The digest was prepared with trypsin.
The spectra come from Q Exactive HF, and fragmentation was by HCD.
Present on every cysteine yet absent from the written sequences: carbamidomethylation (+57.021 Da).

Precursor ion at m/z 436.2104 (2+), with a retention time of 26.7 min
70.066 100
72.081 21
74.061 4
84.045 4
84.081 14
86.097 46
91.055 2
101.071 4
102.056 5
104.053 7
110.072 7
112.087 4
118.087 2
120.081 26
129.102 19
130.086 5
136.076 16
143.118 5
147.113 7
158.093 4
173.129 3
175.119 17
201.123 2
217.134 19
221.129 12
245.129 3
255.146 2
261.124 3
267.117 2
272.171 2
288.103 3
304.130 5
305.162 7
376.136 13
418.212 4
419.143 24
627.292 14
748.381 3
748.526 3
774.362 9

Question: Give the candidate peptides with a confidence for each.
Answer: PFSSMFR
Assignment confidence: fairly high
Alternative assignments: none found

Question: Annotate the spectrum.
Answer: 70.066 P immonium, 120.081 F immonium, 217.134 a2, 175.119 y1, 627.292 y5, 774.362 y6, 104.053 M immonium, 305.162 y2-NH3, 112.087 R-NH3 immonium, 158.093 y1-NH3, 245.129 b2